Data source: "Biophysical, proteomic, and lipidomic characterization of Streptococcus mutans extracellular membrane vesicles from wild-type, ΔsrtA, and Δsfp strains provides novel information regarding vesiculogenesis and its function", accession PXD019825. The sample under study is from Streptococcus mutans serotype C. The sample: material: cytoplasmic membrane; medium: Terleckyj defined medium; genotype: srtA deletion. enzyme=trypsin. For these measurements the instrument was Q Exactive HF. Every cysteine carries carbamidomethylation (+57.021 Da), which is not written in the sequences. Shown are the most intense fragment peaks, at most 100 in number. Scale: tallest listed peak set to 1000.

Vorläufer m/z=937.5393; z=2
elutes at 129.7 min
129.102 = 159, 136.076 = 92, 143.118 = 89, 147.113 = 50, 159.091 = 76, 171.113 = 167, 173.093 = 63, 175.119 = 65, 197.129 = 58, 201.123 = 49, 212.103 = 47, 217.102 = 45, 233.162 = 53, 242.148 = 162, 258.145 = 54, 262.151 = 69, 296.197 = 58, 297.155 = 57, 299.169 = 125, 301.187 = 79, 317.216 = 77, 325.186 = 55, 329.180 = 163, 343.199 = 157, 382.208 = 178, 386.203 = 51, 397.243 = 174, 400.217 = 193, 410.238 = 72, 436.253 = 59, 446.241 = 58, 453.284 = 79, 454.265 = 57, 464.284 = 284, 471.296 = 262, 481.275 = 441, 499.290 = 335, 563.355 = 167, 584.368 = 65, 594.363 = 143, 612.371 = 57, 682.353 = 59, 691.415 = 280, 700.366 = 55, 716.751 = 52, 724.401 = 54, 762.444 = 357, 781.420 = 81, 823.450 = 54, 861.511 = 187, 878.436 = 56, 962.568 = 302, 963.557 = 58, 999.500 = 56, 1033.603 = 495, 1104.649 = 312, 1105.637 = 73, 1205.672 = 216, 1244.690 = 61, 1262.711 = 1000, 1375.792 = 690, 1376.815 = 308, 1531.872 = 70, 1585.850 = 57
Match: GLATGVIGTAATVAGAVFAVK - very high, 99%
Modified residues: none
Chemical formula: C85H144N22O25
Calculated mass: 1873.0673 Da
Matched intensity: 74%
Observed mass: 1873.064 Da
Residues the ladder does not order: G1-L2, G15-A16, A19-V20
Labelled peaks: y14 (1262.711), y15 (1375.792), y11 (1033.603), b6-H2O (481.275), y8 (762.444), b6 (499.290), y12 (1104.649), y10 (962.568), y4 (464.284), y7 (691.415), y13 (1205.672), b5 (400.217), y9 (861.511), b5-H2O (382.208), b2 (171.113), y5 (563.355), int(ATGV) (329.180), b3 (242.148), y1-H2O (129.102), b4 (343.199), b7-H2O (594.363), int(VAGA) (299.169), a2 (143.118), y3 (317.216), y17 (1531.872), int(AT) (173.093), y14-H2O (1244.690), b7 (612.371), b4-H2O (325.186), int(TGV) (258.145), y1 (147.113), int(TV) (201.123)